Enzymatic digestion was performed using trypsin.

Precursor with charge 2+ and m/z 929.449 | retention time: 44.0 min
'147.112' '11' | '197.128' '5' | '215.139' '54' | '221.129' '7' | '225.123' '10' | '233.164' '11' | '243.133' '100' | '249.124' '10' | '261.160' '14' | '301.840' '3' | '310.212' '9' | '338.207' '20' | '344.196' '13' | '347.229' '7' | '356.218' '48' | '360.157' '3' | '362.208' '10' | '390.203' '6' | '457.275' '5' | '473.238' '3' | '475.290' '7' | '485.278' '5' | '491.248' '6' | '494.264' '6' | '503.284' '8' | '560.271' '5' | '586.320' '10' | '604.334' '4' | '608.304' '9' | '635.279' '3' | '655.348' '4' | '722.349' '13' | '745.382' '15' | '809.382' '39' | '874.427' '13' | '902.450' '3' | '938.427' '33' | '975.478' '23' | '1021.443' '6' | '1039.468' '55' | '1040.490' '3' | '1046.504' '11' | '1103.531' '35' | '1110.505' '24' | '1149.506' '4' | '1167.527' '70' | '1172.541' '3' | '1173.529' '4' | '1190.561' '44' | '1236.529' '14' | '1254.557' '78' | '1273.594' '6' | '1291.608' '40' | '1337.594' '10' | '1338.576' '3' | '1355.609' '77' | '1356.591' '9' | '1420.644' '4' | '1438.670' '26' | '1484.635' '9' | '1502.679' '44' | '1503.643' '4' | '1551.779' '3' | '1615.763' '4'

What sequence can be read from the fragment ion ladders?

Precursor record: m/z 929.449 | charge 2+ | neutral mass 1856.883 Da.

The y series goes from the C-terminus, and its starting value is water plus a proton (19.018):
y1 147.112: +128.094 = K
y3 347.229: +200.117 = a gap consistent with L/I + S, or T + V
y4 494.264: +147.035 = M(+15.99)
y5 608.304: +114.040 = N
y6 722.349: +114.045 = N
y7 809.382: +87.033 = S
y8 938.427: +129.045 = E
y9 1039.468: +101.041 = T
y10 1110.505: +71.037 = A
y11 1167.527: +57.022 = G
y12 1254.557: +87.030 = S
y13 1355.609: +101.052 = T
y14 1502.679: +147.070 = F
y15 1615.763: +113.084 = L/I
Taking the last y ion from MH+ leaves 242.13 = a gap consistent with E + L/I, or K + N

b series from the N-terminal end, starting value H+ (1.007):
b2 243.133: +242.126 = a gap consistent with E + L/I, or K + N
b3 356.218: +113.085 = L/I
b4 503.284: +147.066 = F
b5 604.334: +101.050 = T

What the steps support is [gap 242.126]LFTSGATESNNM[Oxidation][gap 200.117]K; they leave the rest open. L = Leu or Ile.

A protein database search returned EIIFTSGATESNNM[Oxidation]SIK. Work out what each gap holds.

EI accounts for the 242.126 gap (calc. 242.127).
SI accounts for the 200.117 gap (calc. 200.116).
Calculated mass 1856.883 Da; observed 1856.883 Da.

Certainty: 0.99
Matched peaks: b2 (243.133), y12 (1254.557), y13 (1355.609), y11 (1167.527), y9 (1039.468), a2 (215.139), b3 (356.218), y14 (1502.679), y12-64 (1190.561), y13-64 (1291.608), y7 (809.382), y11-64 (1103.531), y8 (938.427), y14-64 (1438.670), y10 (1110.505), y9-64 (975.478), b3-18 (338.207), y7-64 (745.382), internal-IF (261.160), internal-IFT-18 (344.196), y6 (722.349), y8-64 (874.427), y10-64 (1046.504), internal-IF-28 (233.164), y1 (147.112), y13-18 (1337.594), internal-FT (249.124), b2-18 (225.123), b5-18 (586.320), internal-IFT (362.208), y5 (608.304), b4 (503.284), a4 (475.290), y3 (347.229), internal-FT-28 (221.129), y4 (494.264), b4-18 (485.278), y15 (1615.763), y11-18 (1149.506), b5 (604.334), y13-17 (1338.576), b9-18 (902.450)